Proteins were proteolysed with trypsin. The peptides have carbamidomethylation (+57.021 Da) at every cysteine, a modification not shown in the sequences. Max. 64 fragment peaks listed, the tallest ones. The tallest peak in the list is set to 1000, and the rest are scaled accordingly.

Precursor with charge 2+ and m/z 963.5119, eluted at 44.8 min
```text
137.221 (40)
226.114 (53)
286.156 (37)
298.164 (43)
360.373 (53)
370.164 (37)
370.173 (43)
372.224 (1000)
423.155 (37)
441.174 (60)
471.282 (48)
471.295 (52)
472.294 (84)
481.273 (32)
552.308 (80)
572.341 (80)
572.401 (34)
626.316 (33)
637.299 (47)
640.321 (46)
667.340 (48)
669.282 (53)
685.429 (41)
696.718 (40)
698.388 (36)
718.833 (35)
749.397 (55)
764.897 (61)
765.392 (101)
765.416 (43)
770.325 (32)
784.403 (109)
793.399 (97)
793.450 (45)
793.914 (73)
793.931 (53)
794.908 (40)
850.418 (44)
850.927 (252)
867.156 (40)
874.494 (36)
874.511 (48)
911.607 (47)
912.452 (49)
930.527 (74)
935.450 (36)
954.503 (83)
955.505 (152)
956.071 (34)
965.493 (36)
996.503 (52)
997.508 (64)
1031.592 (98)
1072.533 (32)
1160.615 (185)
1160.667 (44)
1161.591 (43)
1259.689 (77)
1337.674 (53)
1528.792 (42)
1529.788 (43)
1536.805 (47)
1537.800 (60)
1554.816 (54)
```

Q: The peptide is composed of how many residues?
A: The peptide is 19 residues long.

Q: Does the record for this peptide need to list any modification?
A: The answer is no.

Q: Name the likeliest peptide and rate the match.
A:
#1 LLNGPGDVETGTSITVPQK - 99%

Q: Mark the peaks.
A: 372.224 = y3+; 471.295 = y4+; 552.308 = b6+; 572.341 = y5+; 667.340 = b7+; 685.429 = y6+; 749.397 = b8-NH3+; 764.897 = y15++; 765.392 = y15++ iso1; 784.403 = y16-H2O++; 793.399 = y16++; 850.418 = y17++; 930.527 = y9+; 954.503 = p-H2O++; 996.503 = b10+; 997.508 = b10+ iso1; 1031.592 = y10+; 1160.615 = y11+; 1259.689 = y12+; 1337.674 = b14-NH3+; 1528.792 = y15+; 1529.788 = y15+ iso1; 1536.805 = b16-H2O+; 1537.800 = b16-NH3+; 1554.816 = b16+

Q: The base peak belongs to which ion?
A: It is y3+ at m/z 372.224: the last 3 residues (PQK), charge 1+.

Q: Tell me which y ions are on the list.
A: y3, y4, y5, y6, y9, y10, y11, y12, y15, y16 and y17.

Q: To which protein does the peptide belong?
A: Putative divalent cation/proton antiporter TMEM165 (TMEM165, Q9HC07), residues 209 to 227.

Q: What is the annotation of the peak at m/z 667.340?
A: m/z 667.340 is b7+: the first 7 residues (LLNGPGD), charge 1+.